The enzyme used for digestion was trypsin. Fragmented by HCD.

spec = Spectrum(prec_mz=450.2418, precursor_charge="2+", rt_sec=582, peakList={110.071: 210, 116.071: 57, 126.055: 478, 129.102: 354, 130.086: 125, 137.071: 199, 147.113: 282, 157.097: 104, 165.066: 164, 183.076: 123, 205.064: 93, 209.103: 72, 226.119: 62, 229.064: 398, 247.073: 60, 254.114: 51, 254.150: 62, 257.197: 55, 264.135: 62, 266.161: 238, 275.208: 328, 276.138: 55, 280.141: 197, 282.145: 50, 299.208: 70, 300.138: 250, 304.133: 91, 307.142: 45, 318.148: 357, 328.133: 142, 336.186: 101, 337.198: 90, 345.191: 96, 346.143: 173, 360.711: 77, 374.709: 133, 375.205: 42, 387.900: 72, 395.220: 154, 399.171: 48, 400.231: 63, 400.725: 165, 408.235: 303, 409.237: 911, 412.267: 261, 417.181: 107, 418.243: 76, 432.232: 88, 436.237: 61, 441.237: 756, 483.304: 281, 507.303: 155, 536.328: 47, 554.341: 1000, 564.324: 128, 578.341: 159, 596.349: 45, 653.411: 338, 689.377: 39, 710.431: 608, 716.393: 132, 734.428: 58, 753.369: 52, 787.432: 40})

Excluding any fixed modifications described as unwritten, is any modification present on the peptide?
Modified: yes (acetylation on the N-terminus and oxidation on M1).

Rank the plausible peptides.
[+42.0106]-M[+15.9949]GVAAHKK
Conf.: high
Alternatives: nothing close

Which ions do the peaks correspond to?
554.341 y5+, 441.237 prec-H2O++, 710.431 y7+, 229.064 b2-H2O+, 318.148 a3+, 129.102 y1-H2O+, 653.411 y6+, 275.208 y2+, 408.235 internal-AAHK, 147.113 y1+, 483.304 y4+, 412.267 y3+, 266.161 internal-HK, 110.071 imm. H, 280.141 internal-AAH, 346.143 b3+, 328.133 b3-H2O+, 130.086 y1-NH3+, 183.076 b2-CH4SO+, 417.181 b4+, 157.097 internal-GV, 304.133 b6-H2O++, 337.198 internal-AHK, 418.243 prec-CH4SO++, 209.103 internal-AH, 247.073 b2+, 257.197 y2-H2O+, 753.369 b7+, 282.145 b3-CH4SO+, 399.171 b4-H2O+, 689.377 b7-CH4SO+

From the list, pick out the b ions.
b2, b3, b4 and b7.